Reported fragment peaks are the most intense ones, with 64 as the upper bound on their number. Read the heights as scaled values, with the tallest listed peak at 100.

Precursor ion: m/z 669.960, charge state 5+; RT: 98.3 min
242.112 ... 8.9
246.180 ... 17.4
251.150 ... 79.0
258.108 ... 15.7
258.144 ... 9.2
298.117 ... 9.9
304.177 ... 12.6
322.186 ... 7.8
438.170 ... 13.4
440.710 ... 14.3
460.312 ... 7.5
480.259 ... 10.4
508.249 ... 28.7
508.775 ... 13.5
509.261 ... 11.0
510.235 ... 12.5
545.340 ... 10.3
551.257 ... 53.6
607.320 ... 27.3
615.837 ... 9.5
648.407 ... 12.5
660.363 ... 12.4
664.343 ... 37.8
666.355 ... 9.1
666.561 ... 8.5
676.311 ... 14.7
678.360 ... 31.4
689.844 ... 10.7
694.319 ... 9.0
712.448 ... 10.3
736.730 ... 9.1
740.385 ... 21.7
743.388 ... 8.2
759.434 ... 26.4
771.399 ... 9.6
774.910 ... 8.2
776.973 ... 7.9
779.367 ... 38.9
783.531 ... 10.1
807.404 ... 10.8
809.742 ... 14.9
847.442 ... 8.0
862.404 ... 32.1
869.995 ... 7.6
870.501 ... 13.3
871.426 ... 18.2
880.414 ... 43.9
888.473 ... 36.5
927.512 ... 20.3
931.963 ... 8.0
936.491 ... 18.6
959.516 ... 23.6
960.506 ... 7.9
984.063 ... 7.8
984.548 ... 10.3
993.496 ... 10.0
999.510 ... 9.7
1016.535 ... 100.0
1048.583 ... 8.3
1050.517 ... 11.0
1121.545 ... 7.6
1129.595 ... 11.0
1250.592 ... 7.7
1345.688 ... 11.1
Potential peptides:
#1 HLAGEVAKEWQ[Deamidated]ELDDAEKVQREPLLTLVK: 60%
#2 HLAGEVAKEWQELDDAEKVQREPLLTLVK isolated at M+1: 35%
The extra dalton could be deamidation or an isotope peak.
Taxon: Homo sapiens
Fragment matches (top candidate): 251.150 is b2, 678.360 is b7, 508.249 is b5, 607.320 is b6, 927.512 is y16 2+, 246.180 is y2, 258.108 is int AGE, 870.501 is y15 2+ isotope, 304.177 is b3-H2O, 648.407 is y11 2+, 712.448 is y12 2+, 783.531 is y7, 666.355 is precursor-H2O 5+, 666.561 is precursor-NH3 5+, 1048.583 is y18 2+, 847.442 is y21 3+, 776.973 is y13 2+, 322.186 is b3, 984.063 is y17 2+, 1250.592 is b11, 869.995 is y15 2+, 460.312 is y4

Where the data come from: Source organism: Homo sapiens. Sample details: material: cultured cells; fraction: HILIC fraction 14. Peptides were produced with trypsin as the protease. Fragmentation = HCD.